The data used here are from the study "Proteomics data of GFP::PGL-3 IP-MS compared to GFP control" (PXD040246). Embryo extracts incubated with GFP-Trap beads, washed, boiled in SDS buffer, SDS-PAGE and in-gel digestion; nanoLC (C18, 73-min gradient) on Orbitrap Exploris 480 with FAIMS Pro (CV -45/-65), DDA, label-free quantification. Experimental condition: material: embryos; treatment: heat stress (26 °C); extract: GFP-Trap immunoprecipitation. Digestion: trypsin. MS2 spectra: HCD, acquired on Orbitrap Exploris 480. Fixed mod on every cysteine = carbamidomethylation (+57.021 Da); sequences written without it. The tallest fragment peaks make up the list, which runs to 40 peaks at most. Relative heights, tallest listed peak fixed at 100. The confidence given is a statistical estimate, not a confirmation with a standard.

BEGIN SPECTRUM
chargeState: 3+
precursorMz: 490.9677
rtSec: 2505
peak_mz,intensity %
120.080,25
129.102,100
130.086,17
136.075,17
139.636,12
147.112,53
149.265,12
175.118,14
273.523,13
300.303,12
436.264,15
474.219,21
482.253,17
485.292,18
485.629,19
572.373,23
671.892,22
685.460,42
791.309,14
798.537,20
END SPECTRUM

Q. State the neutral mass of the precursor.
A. The calculation (m/z − 1.00728) × 3 returns 1469.881 Da.

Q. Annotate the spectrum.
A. y1 = 147.112, y5 = 572.373, y6 = 685.460, y7 = 798.537, y12++ = 671.892, b4 = 474.219, y1-H2O = 129.102, y1-NH3 = 130.086, parent-NH3+++ = 485.292, parent-NH3+++ isotope = 485.629

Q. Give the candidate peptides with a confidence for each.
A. KTEDAKILQALLK
Confidence: secure, 99%

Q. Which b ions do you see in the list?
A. b4.

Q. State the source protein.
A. Guanyl-specific ribonuclease pgl-1 (pgl-1, Q9TZQ3), residues 129 to 141.

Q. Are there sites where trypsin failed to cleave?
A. The missed-cleavage count is 2, with no cut after K1 and K6.